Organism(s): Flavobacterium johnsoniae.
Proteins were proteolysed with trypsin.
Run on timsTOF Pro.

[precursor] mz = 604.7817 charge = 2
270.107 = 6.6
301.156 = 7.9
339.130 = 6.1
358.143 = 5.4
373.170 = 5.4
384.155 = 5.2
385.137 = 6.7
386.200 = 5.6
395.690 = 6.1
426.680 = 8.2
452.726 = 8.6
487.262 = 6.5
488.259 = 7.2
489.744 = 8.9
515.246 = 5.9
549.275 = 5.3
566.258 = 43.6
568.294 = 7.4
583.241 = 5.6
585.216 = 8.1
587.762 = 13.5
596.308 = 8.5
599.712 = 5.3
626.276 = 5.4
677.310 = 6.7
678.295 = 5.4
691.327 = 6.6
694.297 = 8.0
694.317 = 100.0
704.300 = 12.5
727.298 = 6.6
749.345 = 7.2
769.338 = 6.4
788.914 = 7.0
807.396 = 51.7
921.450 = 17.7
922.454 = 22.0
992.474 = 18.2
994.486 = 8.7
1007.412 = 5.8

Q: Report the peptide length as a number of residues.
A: 10 amino acid residues.

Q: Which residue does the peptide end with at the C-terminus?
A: It is arginine (R).

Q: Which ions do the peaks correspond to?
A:
ion	m/z
y4	566.258
y5 +Q	694.317
y6 +L	807.396
y7 +N	921.450
y8 +A	992.474
b5	515.246
y6-NH3++	395.690
b3-H2O	270.107
b4-H2O	384.155
b4-NH3	385.137
b6-NH3	626.276

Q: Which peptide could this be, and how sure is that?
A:
1) ESANLQDFER [99%]

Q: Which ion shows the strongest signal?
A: mz=694.317; ion=y5; description=the last 5 residues (QDFER), charge 1+

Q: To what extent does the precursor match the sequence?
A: Calculated m/z: 604.7807; error: +1.6 ppm.

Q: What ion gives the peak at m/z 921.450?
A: m/z 921.450 = y7; the last 7 residues (NLQDFER), charge 1+.

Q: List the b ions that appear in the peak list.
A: b5.